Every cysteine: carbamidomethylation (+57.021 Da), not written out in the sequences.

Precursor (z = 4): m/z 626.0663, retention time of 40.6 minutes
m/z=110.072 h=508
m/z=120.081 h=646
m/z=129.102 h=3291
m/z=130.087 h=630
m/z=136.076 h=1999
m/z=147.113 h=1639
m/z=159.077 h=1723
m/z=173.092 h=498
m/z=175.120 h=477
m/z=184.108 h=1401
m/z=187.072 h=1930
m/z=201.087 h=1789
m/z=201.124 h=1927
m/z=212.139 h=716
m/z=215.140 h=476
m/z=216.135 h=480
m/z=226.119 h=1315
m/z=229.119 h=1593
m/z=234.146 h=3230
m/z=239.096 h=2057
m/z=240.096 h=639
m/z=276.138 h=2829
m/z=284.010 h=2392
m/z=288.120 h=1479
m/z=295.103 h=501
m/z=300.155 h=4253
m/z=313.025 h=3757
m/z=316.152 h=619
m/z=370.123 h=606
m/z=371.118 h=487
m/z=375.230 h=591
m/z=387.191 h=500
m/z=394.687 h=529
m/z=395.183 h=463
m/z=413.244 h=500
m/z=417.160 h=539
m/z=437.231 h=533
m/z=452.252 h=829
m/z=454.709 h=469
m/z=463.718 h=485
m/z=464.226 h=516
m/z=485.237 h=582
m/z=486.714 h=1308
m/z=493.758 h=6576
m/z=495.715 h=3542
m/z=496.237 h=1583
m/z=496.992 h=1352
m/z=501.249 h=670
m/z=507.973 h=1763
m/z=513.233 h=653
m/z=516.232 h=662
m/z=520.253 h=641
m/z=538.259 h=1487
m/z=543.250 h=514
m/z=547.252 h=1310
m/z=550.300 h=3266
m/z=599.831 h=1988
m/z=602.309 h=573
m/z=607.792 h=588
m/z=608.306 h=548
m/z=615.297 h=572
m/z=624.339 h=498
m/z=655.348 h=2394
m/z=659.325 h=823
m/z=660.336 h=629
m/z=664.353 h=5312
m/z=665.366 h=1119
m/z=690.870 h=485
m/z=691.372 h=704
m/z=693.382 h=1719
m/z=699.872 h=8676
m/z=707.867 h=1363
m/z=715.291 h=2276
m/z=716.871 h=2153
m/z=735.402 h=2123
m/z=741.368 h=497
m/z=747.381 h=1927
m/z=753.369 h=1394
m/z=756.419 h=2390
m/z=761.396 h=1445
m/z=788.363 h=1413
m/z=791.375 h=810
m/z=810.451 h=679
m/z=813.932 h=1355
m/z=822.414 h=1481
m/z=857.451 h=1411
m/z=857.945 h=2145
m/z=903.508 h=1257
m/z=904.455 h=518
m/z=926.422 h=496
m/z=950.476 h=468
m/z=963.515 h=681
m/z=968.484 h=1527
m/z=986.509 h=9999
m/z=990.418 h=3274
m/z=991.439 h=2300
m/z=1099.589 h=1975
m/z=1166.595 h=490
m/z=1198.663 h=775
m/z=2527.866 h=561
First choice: M[+15.9949]KPGATGESDLAEVLPQHKFDSK
Chance of being right: 99%
Mods: oxidation on M1 | Calculated mass: 2500.2268 Da | Share of listed intensity explained: 67% | Precursor neutral mass: 2500.236 Da
Fragment matches: imm(H) (110.072) | imm(F) (120.081) | y1-H2O (129.102) | y1-NH3 (130.087) | y1 (147.113) | TG internal (159.077) | AT internal (173.092) | GE internal (187.072) | AE internal (201.087) | DL-CO internal (201.124) | b2-CH4SO (212.139) | y2-H2O (216.135) | PQ internal (226.119) | DL internal (229.119) | y2 (234.146) | b2 (276.138) | TGE internal (288.120) | DLA internal (300.155) | SDL internal (316.152) | SDLA internal (387.191) | b8 2+ (394.687) | LAEV internal (413.244) | y8-NH3 2+ (485.237) | b10-H2O 2+ (486.714) | y8 2+ (493.758) | b10 2+ (495.715) | y4 (496.237) | b5 (501.249) | PGATGE internal (513.233) | b11-H2O 2+ (543.250) | y9 2+ (550.300) | y10 2+ (599.831) | y5 (624.339) | y11-H2O 2+ (655.348) | b7 (659.325) | y11 2+ (664.353) | y12-H2O 2+ (690.870) | y12-NH3 2+ (691.372) | y12 2+ (699.872) | PQHKFD internal (753.369) | y13 2+ (756.419) | y6 (761.396) | b8 (788.363) | y14 2+ (813.932) | y15 2+ (857.451) | y15 2+ 13C (857.945) | b10-CH4SO (926.422) | y17 2+ (950.476) | y8-H2O (968.484) | y8 (986.509) | b10 (990.418) | y9 (1099.589) | y10 (1198.663)

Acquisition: In terms of species, the sample is from Homo sapiens. Protein cleavage by trypsin. The data were collected using HCD fragmentation.